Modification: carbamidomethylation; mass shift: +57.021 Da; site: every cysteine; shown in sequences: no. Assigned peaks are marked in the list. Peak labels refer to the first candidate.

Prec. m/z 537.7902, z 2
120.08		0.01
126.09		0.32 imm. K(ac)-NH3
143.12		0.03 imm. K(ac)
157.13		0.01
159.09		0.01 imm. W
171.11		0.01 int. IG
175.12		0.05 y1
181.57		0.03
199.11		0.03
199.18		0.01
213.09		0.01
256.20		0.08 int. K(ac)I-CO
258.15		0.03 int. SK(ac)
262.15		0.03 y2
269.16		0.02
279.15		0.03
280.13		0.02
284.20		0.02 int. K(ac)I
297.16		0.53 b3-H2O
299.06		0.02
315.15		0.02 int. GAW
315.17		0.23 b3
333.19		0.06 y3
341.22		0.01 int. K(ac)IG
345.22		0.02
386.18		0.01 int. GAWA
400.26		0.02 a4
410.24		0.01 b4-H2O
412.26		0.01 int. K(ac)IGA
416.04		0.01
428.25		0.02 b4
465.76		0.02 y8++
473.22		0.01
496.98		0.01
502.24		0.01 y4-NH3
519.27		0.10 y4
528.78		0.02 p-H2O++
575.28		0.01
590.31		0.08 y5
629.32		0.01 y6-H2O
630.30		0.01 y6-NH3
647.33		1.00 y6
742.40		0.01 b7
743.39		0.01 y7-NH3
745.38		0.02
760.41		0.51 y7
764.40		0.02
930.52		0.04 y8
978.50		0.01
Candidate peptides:
1. GSK(ac)IGAWASR [secure]
Bond coverage: 8 of 9 | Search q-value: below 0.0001 | Precursor neutral mass: 1073.566 Da

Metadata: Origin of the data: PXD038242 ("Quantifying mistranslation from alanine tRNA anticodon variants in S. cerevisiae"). Organism(s): Saccharomyces cerevisiae. Conditions of this sample: material: cells; medium: medium lacking leucine and uracil. Peptides were produced with trypsin as the protease. Acquisition details: instrument Orbitrap Eclipse, fragmentation HCD.